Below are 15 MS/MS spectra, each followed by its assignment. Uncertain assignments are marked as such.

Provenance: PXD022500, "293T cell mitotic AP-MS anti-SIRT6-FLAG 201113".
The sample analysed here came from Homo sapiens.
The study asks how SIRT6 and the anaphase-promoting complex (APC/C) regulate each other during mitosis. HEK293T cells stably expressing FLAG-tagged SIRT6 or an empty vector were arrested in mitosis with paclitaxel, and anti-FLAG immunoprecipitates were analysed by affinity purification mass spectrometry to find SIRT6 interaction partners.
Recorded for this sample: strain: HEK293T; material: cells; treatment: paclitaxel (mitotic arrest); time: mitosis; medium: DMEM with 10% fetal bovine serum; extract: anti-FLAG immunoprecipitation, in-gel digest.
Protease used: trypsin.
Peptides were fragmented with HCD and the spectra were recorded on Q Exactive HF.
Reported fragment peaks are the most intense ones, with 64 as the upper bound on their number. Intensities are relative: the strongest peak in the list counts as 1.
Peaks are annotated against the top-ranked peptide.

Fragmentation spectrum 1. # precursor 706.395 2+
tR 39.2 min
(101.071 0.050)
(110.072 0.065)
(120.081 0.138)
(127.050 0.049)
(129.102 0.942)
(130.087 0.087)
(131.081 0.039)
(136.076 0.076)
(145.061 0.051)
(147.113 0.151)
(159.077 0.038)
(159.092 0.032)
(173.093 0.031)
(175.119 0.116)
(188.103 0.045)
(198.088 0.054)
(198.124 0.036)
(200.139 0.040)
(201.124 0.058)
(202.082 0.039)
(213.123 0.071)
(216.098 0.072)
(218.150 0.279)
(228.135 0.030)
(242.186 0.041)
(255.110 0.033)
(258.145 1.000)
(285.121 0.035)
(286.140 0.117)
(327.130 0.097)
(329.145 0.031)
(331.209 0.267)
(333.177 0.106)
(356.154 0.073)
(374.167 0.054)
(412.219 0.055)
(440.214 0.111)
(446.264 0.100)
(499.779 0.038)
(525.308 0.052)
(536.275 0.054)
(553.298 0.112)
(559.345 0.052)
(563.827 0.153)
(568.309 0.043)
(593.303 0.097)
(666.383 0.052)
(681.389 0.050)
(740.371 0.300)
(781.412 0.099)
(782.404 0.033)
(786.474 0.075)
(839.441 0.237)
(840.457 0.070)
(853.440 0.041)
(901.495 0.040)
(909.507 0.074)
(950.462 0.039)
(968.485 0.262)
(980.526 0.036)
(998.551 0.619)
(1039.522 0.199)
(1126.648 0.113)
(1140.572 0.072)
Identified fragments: 147.113 -> y1, 218.150 -> y2, 333.177 -> y3, 446.264 -> y4, 559.345 -> y5, 786.474 -> y7, 901.495 -> y8, 998.551 -> y9, 499.779 -> y9++, 1126.648 -> y10, 563.827 -> y10++, 286.140 -> b2, 853.440 -> b7, 129.102 -> y1-H2O, 130.087 -> y1-NH3, 200.139 -> y2-H2O, 201.124 -> y2-NH3, 145.061 -> a1, 258.145 -> a2, 228.135 -> internal-NL, 242.186 -> internal-IK, 327.130 -> internal-PDN, 440.214 -> internal-PDNL, 553.298 -> internal-PDNLL, 666.383 -> internal-PDNLLL
Candidates: {"(cam)-DIKPDNLLLDAK": "65%", "D(cam)IKPDNLLLDAK": "5%"}

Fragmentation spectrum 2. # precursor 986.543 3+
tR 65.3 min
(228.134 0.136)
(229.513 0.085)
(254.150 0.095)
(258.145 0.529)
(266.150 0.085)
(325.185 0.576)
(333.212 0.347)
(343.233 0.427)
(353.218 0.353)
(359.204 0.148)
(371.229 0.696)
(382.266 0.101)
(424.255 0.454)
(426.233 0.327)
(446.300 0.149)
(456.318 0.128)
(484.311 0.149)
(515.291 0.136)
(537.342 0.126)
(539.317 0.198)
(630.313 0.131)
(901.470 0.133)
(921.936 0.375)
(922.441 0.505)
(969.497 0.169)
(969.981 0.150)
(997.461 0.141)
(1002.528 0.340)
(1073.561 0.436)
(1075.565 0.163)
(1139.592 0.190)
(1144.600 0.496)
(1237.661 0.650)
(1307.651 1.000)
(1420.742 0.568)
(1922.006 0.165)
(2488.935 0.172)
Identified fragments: 333.212 -> y3, 446.300 -> y4, 969.497 -> y17++, 1075.565 -> y19++, 1139.592 -> y21++, 1237.661 -> y23++, 371.229 -> b4, 484.311 -> b5, 353.218 -> b4-H2O, 343.233 -> a4, 456.318 -> a5, 228.134 -> internal-VGA, 254.150 -> internal-PVG, 258.145 -> internal-SLG, 325.185 -> internal-PVGA, 424.255 -> internal-PVGAV, 537.342 -> internal-PVGAVI
Candidates: {"ISLGLPVGAVINC(cam)ADNTGAK(cam)NLYIISVK": "25%", "ISLGLPVGAVINC(cam)AD(cam)NTGAKNLYIISVK": "10%"}

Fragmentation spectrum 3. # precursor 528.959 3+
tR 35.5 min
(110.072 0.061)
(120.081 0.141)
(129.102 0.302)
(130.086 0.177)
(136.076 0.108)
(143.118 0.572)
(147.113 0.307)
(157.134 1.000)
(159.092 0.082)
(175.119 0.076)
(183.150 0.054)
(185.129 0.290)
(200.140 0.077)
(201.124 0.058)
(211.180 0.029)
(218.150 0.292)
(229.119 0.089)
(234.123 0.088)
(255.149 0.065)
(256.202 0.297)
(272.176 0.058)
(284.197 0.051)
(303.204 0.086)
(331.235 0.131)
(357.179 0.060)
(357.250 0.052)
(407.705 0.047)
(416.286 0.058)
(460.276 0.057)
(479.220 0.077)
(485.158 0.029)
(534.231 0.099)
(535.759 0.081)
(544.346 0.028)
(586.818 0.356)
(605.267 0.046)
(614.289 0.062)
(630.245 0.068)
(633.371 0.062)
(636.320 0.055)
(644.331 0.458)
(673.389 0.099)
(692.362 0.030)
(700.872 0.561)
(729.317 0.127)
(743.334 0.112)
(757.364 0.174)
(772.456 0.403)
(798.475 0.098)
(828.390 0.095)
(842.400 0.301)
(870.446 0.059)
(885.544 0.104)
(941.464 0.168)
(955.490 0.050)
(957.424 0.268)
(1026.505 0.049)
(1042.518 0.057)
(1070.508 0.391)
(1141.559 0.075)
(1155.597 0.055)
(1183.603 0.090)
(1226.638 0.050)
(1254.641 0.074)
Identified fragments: none
Candidates: unknown

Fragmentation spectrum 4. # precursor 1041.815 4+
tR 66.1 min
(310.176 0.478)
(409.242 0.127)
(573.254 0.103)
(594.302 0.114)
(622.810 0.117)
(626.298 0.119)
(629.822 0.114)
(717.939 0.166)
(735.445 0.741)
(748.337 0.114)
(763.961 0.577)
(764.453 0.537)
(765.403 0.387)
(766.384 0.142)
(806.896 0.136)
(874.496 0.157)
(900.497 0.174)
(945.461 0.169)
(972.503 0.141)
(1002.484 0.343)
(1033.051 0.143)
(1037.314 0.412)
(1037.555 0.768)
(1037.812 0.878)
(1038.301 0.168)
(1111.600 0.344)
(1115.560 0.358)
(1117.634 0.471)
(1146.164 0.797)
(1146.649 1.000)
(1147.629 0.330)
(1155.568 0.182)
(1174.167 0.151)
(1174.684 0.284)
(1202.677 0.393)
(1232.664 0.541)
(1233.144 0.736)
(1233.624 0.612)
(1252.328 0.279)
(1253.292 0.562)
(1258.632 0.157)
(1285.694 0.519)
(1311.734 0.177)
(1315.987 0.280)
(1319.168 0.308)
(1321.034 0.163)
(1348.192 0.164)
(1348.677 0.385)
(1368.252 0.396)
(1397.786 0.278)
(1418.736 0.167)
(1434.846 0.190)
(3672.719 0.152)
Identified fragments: none
Candidates: no reliable match

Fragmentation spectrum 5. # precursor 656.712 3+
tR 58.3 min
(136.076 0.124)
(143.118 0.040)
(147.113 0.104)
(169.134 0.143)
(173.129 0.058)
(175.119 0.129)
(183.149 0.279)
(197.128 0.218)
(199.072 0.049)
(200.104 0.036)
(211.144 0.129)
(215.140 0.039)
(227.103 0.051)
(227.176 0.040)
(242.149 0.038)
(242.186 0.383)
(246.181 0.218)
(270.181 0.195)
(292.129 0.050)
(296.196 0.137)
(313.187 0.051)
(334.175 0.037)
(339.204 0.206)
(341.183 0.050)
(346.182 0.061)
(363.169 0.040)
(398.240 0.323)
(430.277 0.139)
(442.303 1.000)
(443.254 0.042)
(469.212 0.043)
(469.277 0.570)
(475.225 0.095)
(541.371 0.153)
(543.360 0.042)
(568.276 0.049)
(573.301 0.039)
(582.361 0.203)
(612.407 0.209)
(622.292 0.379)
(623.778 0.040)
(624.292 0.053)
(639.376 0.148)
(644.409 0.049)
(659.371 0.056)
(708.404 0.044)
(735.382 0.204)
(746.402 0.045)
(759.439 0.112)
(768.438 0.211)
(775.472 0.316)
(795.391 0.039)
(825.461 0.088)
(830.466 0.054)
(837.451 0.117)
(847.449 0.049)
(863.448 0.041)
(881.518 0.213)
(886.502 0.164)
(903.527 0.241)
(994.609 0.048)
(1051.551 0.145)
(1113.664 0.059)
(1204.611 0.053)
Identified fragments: 147.113 -> y1, 246.181 -> y2, 173.129 -> y3++, 442.303 -> y4, 541.371 -> y5, 612.407 -> y6, 775.472 -> y7, 903.527 -> y8, 1113.664 -> y10, 270.181 -> b2, 398.240 -> b3, 469.277 -> b4, 582.361 -> b5, 886.502 -> y8-NH3, 708.404 -> b7-H2O, 837.451 -> b8-H2O, 242.186 -> a2, 169.134 -> internal-VP-CO, 183.149 -> internal-PI-CO, 197.128 -> internal-VP, 200.104 -> internal-QA, 211.144 -> internal-PI, 227.103 -> internal-EP, 242.149 -> internal-LQ, 292.129 -> internal-QY, 296.196 -> internal-VPV, 313.187 -> internal-LQA, 334.175 -> internal-YAV, 339.204 -> internal-PIQ, 363.169 -> internal-QYA, 573.301 -> internal-PIQYA, 136.076 -> imm Y
Candidates: {"(cam)-VLQALGSEPIQYAVPVVK": "75%"}

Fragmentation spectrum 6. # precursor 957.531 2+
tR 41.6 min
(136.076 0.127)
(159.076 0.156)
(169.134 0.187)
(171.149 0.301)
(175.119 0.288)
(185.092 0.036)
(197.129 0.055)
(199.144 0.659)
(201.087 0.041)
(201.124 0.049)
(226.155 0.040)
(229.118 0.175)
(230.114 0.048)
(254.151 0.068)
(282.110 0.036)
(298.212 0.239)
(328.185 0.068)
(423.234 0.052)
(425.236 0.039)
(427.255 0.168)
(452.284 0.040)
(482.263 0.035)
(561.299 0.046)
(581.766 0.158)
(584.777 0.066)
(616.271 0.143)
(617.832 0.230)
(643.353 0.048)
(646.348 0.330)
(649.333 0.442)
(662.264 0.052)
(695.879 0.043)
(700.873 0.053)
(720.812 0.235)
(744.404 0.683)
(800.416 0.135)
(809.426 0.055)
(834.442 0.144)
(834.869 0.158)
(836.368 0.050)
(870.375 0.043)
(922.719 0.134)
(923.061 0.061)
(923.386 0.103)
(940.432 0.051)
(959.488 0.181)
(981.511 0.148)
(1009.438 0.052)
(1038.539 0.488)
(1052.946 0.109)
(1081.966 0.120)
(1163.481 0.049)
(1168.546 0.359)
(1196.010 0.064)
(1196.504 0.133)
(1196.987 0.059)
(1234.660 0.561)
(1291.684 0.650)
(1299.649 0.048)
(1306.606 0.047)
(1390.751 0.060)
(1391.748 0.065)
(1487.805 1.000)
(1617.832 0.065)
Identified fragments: 175.119 -> y1, 423.234 -> y3, 649.333 -> y5, 834.442 -> y6, 981.511 -> y7, 1038.539 -> y8, 1234.660 -> y10, 617.832 -> y10++, 1291.684 -> y11, 646.348 -> y11++, 1390.751 -> y12, 695.879 -> y12++, 1487.805 -> y13, 744.404 -> y13++, 199.144 -> b2, 298.212 -> b3, 427.255 -> b4, 800.416 -> y14-NH3++, 171.149 -> a2, 169.134 -> internal-PV-CO, 197.129 -> internal-PV, 201.124 -> internal-VE-CO, 229.118 -> internal-VE, 254.151 -> internal-PVG, 328.185 -> internal-VVE, 425.236 -> internal-VVEP, 1391.748 -> y12 M+1
Candidates: {"VVVEPVGPVGFK(cam)PETFR": "75%"}

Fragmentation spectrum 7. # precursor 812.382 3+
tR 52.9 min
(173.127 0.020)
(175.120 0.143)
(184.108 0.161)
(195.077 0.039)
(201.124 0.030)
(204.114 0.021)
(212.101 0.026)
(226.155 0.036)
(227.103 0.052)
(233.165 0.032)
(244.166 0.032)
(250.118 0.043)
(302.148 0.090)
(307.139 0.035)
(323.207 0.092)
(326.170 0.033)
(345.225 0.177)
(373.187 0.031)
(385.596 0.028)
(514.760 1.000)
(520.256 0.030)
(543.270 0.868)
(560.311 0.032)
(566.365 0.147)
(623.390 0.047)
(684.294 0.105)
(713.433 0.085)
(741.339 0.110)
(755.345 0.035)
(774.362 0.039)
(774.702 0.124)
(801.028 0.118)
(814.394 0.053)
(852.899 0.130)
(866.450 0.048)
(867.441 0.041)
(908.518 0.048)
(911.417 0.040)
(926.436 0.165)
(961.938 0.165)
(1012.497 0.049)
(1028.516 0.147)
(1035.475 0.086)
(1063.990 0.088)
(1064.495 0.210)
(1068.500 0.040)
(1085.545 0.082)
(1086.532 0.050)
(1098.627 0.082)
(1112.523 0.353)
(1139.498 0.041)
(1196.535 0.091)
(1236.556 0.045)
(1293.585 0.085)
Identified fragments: 175.120 -> y1, 345.225 -> y3, 1028.516 -> y9, 514.760 -> y9++, 852.899 -> y14++, 926.436 -> y15++, 961.938 -> y16++, 1035.475 -> y17++, 1063.990 -> y18++, 1112.523 -> y19++, 212.101 -> b2, 195.077 -> b2-NH3, 184.108 -> a2, 302.148 -> internal-PGF, 373.187 -> internal-PGFA, 520.256 -> internal-PGFAF, 684.294 -> internal-PRDAED, 1064.495 -> y18++ M+1
Candidates: {"NPPGFAFVE(cam)FEDPRDAEDAVR": "5%", "NPPGFAFVEFE(cam)DPRDAEDAVR": "5%", "NPPGFAFVEFED(cam)PRDAEDAVR": "5%", "NPPGFAFVEFEDPRDAE(cam)DAVR": "5%"}

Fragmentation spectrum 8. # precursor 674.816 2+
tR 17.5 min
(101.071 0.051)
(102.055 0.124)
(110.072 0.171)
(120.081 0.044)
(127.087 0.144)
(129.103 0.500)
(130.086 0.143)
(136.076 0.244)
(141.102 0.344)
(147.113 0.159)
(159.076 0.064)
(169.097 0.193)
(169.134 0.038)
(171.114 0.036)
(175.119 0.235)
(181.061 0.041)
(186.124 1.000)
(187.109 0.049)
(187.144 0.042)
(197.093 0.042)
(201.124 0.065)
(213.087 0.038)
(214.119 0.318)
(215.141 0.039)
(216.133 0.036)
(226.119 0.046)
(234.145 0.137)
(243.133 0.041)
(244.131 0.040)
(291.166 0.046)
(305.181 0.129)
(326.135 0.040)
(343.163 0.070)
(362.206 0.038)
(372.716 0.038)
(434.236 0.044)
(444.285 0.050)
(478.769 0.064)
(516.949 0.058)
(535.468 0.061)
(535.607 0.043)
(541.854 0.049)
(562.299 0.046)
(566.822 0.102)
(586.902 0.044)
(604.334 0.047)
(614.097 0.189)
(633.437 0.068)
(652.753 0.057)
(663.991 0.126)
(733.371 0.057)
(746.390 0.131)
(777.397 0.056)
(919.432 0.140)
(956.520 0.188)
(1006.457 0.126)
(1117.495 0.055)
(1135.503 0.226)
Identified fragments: 147.113 -> y1, 234.145 -> y2, 305.181 -> y3, 604.334 -> y5, 733.371 -> y6, 919.432 -> y8, 1006.457 -> y9, 1135.503 -> y10, 214.119 -> b2, 343.163 -> b3, 129.103 -> y1-H2O, 130.086 -> y1-NH3, 216.133 -> y2-H2O, 1117.495 -> y10-H2O, 197.093 -> b2-NH3, 326.135 -> b3-NH3, 186.124 -> a2, 159.076 -> internal-AS, 102.055 -> imm E
Candidates: {"NVESGEEE(cam)LASK": "65%", "NVESGEE(cam)ELASK": "5%"}

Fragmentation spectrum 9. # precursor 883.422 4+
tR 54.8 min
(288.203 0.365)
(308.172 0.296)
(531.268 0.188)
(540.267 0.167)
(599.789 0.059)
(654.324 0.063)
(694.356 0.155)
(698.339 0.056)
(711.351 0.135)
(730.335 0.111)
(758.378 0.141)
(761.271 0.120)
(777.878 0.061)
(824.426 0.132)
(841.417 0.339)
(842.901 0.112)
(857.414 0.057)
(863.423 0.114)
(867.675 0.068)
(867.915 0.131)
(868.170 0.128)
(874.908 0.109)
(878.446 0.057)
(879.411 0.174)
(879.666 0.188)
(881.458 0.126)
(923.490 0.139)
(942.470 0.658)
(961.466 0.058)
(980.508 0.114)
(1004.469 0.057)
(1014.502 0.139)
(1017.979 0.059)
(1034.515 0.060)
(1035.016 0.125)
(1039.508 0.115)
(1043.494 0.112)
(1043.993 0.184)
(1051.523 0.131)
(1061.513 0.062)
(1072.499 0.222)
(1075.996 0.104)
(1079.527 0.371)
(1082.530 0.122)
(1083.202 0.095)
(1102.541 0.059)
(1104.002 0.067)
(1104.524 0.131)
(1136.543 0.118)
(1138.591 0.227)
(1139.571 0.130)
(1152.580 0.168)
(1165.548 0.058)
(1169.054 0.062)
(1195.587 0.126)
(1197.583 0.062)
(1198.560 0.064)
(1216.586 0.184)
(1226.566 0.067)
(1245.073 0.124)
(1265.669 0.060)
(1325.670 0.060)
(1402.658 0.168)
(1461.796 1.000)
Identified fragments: 288.203 -> y2, 694.356 -> y5, 841.417 -> y6, 942.470 -> y7, 1079.527 -> y8, 540.267 -> y8++, 1216.586 -> y9, 1402.658 -> y10, 758.378 -> y11++, 1017.979 -> y15++, 1104.002 -> y16++, 923.490 -> b8, 1138.591 -> b10, 1226.566 -> b19++, 1061.513 -> y8-H2O, 599.789 -> y9-H2O++, 654.324 -> b11-NH3++, 308.172 -> internal-HGI
Candidates: {"YPIEHGIITNWD(cam)DM(ox)EKIWHHTFYNELR": "25%", "YPIEHGIITNWDDM(ox)EK(cam)IWHHTFYNELR": "5%"}

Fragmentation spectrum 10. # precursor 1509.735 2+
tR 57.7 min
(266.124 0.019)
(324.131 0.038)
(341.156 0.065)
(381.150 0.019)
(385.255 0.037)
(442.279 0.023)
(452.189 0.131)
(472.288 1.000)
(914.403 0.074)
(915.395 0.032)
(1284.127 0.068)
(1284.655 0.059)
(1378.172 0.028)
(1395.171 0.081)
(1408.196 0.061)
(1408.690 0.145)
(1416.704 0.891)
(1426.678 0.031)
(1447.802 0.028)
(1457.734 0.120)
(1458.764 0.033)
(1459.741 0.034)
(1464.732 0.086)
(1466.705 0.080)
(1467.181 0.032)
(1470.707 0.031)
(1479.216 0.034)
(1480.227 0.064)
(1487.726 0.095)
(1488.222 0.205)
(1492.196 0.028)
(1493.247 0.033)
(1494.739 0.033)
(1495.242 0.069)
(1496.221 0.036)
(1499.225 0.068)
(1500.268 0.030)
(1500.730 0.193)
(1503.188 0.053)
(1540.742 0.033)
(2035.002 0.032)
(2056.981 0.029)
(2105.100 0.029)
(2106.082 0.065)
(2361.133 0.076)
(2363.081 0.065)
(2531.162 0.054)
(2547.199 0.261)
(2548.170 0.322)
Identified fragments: 385.255 -> y3, 472.288 -> y4, 1457.734 -> y13, 2105.100 -> y19, 1284.127 -> y23++, 1416.704 -> y25++, 324.131 -> b3, 452.189 -> b4, 914.403 -> b8, 2547.199 -> b23, 1408.196 -> y25-NH3++, 1500.730 -> precursor-H2O++, 266.124 -> internal-HQ, 381.150 -> internal-DHQ, 1408.690 -> y25-NH3++ M+1
Candidates: {"ADHQPLTEASYVNLPTIALC(cam)NTDSPLR, carrying a sodium ion in place of a proton (+21.982 Da) at an undetermined site": "40%"}

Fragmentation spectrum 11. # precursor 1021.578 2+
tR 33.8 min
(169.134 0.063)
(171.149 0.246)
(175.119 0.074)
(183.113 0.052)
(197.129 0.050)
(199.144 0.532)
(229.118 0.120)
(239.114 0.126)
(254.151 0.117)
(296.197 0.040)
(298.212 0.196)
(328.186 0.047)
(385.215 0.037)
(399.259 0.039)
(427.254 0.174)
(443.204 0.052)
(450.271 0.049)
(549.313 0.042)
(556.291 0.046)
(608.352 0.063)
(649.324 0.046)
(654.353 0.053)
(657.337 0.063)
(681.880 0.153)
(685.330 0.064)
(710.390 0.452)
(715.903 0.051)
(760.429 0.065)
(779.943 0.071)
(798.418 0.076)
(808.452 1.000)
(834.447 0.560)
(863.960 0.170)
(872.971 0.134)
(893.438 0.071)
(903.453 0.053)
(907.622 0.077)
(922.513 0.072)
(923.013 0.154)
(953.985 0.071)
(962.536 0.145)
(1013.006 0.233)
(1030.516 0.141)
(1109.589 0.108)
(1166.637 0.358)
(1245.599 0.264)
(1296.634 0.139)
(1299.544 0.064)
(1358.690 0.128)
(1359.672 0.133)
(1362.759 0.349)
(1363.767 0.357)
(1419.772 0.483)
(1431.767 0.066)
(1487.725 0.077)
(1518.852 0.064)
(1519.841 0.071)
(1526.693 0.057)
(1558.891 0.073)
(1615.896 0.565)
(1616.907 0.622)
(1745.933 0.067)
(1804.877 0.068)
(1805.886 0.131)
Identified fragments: 608.352 -> y4, 834.447 -> y6, 962.536 -> y7, 1166.637 -> y9, 1362.759 -> y11, 681.880 -> y11++, 1419.772 -> y12, 710.390 -> y12++, 1518.852 -> y13, 1615.896 -> y14, 808.452 -> y14++, 872.971 -> y15++, 922.513 -> y16++, 199.144 -> b2, 298.212 -> b3, 427.254 -> b4, 863.960 -> y15-H2O++, 171.149 -> a2, 399.259 -> a4, 169.134 -> internal-PV-CO, 197.129 -> internal-PV, 229.118 -> internal-VE, 254.151 -> internal-PVG, 328.186 -> internal-VVE, 450.271 -> internal-PVGPV, 923.013 -> y16++ M+1, 1363.767 -> y11 M+1, 1616.907 -> y14 M+1
Candidates: {"VVVEPVGPVGFKPETFRK(cam)": "25%", "VVVEPVGPVGFKPE(cam)TFRK": "25%"}

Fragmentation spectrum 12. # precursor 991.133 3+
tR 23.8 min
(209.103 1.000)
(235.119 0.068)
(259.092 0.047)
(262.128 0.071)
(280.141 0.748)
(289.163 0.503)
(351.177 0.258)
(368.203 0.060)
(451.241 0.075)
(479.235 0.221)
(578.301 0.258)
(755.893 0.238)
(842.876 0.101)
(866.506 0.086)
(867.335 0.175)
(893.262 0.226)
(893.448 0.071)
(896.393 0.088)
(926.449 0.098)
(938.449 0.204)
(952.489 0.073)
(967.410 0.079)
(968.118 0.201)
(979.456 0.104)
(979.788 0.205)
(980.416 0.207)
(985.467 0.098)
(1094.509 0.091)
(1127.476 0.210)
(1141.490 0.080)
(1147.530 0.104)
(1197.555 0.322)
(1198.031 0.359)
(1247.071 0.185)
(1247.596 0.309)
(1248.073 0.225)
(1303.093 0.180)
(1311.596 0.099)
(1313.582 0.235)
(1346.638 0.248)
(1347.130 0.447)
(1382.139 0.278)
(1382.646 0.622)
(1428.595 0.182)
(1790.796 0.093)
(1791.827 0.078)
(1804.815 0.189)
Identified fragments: 289.163 -> y2, 867.335 -> y7, 980.416 -> y8, 1127.476 -> y9, 1313.582 -> y11, 1428.595 -> y12, 1804.815 -> y15, 1197.555 -> y21++, 1247.071 -> y22++, 1346.638 -> y24++, 1382.139 -> y25++, 209.103 -> b2, 280.141 -> b3, 351.177 -> b4, 479.235 -> b5, 578.301 -> b6, 938.449 -> b9, 262.128 -> b3-H2O, 1247.596 -> b13-NH3, 451.241 -> a5, 985.467 -> precursor-NH3+++, 235.119 -> internal-PH, 1347.130 -> y24++ M+1, 1382.646 -> y25++ M+1
Candidates: {"AHAAQVTC(cam)VAASPHK(me)DSVFLSC(cam)SEDNR": "75%", "AHAAQVTC(cam)VAASPHKD(me)SVFLSC(cam)SEDNR": "10%"}

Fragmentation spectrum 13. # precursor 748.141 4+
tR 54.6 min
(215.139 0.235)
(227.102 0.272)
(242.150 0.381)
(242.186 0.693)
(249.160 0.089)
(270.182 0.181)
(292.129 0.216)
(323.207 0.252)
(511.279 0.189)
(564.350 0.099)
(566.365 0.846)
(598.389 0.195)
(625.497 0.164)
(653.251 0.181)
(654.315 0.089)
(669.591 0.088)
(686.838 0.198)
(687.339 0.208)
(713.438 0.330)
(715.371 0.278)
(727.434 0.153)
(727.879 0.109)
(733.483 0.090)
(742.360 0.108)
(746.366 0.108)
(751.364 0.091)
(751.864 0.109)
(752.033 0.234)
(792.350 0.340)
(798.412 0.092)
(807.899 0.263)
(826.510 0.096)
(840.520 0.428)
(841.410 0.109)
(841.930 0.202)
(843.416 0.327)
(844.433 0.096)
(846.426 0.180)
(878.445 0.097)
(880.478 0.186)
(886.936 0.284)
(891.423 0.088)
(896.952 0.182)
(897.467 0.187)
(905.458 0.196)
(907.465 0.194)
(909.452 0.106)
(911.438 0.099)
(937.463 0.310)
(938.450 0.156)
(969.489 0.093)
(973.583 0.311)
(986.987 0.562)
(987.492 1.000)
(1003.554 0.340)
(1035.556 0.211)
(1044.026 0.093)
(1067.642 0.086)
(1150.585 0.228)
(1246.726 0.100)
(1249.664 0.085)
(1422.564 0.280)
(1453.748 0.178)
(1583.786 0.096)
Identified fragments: 798.412 -> y7, 686.838 -> y12++, 751.364 -> y13++, 807.899 -> y14++, 843.416 -> y15++, 886.936 -> y16++, 937.463 -> y17++, 242.150 -> b2, 1003.554 -> b8, 742.360 -> y13-H2O++, 844.433 -> b15-NH3++, 687.339 -> y12++ M+1, 751.864 -> y13++ M+1
Candidates: {"LQLVKEEYITSALESTEEKLH(cam)DAASK": "25%", "LQLVKEEYITSALESTEEKLHD(cam)AASK": "10%"}

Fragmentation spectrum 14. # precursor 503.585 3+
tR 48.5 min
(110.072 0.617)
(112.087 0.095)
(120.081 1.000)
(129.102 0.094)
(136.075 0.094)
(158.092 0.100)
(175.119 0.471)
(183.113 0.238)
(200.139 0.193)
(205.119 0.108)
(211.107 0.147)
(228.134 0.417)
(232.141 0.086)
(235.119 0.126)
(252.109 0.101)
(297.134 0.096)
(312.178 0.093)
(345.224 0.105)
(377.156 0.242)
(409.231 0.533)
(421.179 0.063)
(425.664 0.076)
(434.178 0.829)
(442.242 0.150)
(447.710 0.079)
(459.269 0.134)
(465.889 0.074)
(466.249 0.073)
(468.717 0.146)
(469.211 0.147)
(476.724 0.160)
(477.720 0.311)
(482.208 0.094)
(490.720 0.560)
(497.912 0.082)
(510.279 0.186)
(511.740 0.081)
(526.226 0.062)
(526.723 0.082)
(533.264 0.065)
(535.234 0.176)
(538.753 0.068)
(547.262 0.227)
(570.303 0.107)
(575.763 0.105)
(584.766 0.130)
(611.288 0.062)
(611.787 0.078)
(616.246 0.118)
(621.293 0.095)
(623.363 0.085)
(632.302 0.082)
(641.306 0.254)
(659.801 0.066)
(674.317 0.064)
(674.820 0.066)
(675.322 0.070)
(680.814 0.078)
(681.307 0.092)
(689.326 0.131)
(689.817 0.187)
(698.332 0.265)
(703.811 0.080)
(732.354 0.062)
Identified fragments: none
Candidates: unassigned

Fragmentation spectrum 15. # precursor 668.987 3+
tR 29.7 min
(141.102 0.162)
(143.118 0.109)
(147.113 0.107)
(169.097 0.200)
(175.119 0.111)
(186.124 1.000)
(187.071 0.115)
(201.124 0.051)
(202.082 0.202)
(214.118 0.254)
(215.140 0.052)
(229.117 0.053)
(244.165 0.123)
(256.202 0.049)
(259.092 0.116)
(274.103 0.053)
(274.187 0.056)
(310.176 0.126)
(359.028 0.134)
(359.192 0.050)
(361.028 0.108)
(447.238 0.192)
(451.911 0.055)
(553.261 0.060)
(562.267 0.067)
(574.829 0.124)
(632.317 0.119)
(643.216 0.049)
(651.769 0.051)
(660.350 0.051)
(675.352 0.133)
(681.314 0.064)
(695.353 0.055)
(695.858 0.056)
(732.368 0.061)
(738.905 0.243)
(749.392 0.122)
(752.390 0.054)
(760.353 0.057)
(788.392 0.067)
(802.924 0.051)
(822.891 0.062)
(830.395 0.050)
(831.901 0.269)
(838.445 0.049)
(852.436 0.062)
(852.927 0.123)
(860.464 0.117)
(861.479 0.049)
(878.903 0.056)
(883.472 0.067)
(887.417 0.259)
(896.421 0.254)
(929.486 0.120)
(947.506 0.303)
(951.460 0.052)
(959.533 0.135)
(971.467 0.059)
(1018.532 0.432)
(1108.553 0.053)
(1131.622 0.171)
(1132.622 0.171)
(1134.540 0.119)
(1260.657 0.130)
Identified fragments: 147.113 -> y1, 310.176 -> y2, 447.238 -> y3, 562.267 -> y4, 675.352 -> y5, 860.464 -> y6, 947.506 -> y7, 1018.532 -> y8, 1131.622 -> y9, 1260.657 -> y10, 695.353 -> y11++, 788.392 -> y13++, 831.901 -> y14++, 896.421 -> y15++, 214.118 -> b2, 929.486 -> y7-H2O, 822.891 -> y14-H2O++, 887.417 -> y15-H2O++, 186.124 -> a2, 187.071 -> internal-GE, 201.124 -> internal-VE-CO, 229.117 -> internal-VE, 259.092 -> internal-EE, 274.103 -> internal-ESG, 695.858 -> y11++ M+1, 1132.622 -> y9 M+1
Candidates: {"NVESGEEELASK(cam)LDHYK": "65%", "NVESGEEELASKLD(cam)HYK": "5%"}